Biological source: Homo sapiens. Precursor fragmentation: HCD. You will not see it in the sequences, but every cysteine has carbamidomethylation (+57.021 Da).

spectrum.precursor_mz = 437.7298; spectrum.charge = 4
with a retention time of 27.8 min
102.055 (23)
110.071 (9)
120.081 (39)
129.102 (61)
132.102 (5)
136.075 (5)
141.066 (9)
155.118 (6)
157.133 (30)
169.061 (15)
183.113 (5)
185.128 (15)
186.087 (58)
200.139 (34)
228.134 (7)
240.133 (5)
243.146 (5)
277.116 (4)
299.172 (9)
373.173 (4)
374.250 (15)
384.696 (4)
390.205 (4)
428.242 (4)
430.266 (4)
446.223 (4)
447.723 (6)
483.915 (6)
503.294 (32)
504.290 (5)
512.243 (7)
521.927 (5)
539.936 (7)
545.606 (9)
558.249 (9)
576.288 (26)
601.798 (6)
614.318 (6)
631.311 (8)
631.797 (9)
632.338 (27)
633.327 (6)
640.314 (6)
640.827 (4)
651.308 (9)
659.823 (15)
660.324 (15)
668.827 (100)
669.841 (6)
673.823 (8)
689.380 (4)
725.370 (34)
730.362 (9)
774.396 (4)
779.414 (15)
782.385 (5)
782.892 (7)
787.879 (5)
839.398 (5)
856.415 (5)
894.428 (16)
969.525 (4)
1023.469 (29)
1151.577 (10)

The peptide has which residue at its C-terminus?
Residue: lysine (K).

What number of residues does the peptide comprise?
The peptide has 15 residues.

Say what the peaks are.
imm(E) 102.06
imm(F) 120.08
y1-H2O 129.10
a2 157.13
b2 185.13
internal AN 186.09
internal NI-CO 200.14
internal NI 228.13
y4-H2O²⁺ 243.15
internal FE 277.12
b3 299.17
internal KED 373.17
y3 374.25
y6²⁺ 390.21
y11³⁺ 446.22
y7²⁺ 447.72
y12³⁺ 483.92
y4 503.29
y8²⁺ 512.24
y13³⁺ 521.93
y14³⁺ 545.61
y9²⁺ 576.29
y5-H2O 614.32
y10-H2O²⁺ 631.31
y10-NH3²⁺ 631.80
y5 632.34
y10²⁺ 640.31
y11-H2O²⁺ 659.82
y11-NH3²⁺ 660.32
y11²⁺ 668.83
y12²⁺ 725.37
y6 779.41
y13²⁺ 782.39
y13²⁺ isotope 782.89
y7 894.43
y8 1023.47
y9 1151.58

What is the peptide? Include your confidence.
LANIGQKEDFEEARK 0.99

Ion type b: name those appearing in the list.
b2 and b3.

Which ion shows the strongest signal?
m/z 668.827: y11²⁺, the last 11 residues (GQKEDFEEARK), charge 2+.

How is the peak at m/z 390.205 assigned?
Peak m/z 390.205 -> y6²⁺: the last 6 residues (FEEARK), charge 2+.